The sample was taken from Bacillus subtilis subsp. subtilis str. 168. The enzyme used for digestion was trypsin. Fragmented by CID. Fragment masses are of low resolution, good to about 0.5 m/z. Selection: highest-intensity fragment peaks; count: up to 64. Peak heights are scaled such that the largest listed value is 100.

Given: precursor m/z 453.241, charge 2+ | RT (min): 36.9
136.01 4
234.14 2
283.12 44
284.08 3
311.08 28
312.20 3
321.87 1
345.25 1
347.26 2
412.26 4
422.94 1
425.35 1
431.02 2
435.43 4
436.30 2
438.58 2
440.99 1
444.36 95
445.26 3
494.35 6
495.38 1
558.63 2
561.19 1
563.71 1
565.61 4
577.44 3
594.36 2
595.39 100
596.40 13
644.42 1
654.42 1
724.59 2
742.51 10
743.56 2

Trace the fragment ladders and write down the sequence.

The precursor is at m/z 453.241, its charge is 2+, and its neutral mass is 904.467 Da.

y ladder, starting at 19.018 for water plus a proton, read from the C-terminus:
y2 234.14: +215.12 = maybe K/Q + S, or N + T; order not shown
y3 347.26: +113.12 = L/I
y4 494.35: +147.09 = F
y5 595.39: +101.04 = T
y6 742.51: +147.12 = F
Step from the last y ion to MH+: 162.96 = Y

Series: b; read from: N-terminus; start: a proton (1.007):
b2 311.08: +310.07 = maybe F + Y, or M(+15.99) + Y; order not shown
b3 412.26: +101.18 = T

Together the steps give YFTFL(215.12 Da), with each open stretch written as its mass. Each L may be isoleucine.

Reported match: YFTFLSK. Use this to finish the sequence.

SK weighs 215.127, for the gap of 215.12.
Total: 904.469 Da calculated, 904.467 Da from the precursor.

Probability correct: 0.99
Identified fragments:
234.14  y2
283.12  a2
311.08  b2
347.26  y3
412.26  b3
444.36  parent-H2O^2+
494.35  y4
495.38  y4 isotope
577.44  y5-H2O
595.39  y5
596.40  y5 isotope
742.51  y6
743.56  y6 isotope